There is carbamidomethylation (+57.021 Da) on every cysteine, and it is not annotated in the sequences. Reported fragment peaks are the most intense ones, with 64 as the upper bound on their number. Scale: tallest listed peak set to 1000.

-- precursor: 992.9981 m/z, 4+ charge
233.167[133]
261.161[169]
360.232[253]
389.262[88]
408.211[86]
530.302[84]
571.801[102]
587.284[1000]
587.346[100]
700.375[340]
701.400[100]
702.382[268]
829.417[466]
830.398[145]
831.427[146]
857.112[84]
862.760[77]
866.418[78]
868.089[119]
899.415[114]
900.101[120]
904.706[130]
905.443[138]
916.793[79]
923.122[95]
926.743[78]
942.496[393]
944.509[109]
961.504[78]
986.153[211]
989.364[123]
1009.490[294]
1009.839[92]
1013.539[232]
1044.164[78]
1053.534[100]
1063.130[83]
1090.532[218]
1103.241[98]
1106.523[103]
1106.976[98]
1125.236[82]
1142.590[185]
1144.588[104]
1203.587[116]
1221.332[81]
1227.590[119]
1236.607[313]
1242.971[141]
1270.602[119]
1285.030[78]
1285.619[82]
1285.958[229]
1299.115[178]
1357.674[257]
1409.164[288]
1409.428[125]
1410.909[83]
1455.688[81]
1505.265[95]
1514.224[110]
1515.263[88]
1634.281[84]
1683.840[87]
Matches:
#1 IFVGGLN[Deamidated]PEATEEKIREYFGEFGEIEAIELPMDPK, 25%
#2 IFVGGLNPEATEEKIREYFGEFGEIEAIELPMDPK with an M+1 precursor, 10%
Annotated peaks under the best match: 587.284 y5 | 829.417 y7 | 942.496 y8 | 700.375 y6 | 702.382 b7 | 1357.674 b24(2+) | 360.232 b3 | 1013.539 y9 | 1285.958 y34(3+) | 1090.532 b29(3+) | 986.153 b26(3+) | 1142.590 y10 | 261.161 b2 | 905.443 b24(3+) | 233.167 a2 | 1514.224 b27(2+) | 571.801 y10(2+) | 587.346 b6 | 1009.839 b27(3+) | 1634.281 y28(2+)

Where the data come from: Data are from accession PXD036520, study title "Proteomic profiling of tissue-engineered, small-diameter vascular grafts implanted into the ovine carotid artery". Organism of origin: Ovis aries. Proteomic profiling of biodegradable small-diameter tissue-engineered vascular grafts explanted from the sheep carotid artery after long-term implantation, to find molecular signatures of graft remodelling or failure. Grafts are compared with intact contralateral carotid arteries from the same animals. Digestion protease: trypsin. Mass spectrometer used: timsTOF Pro.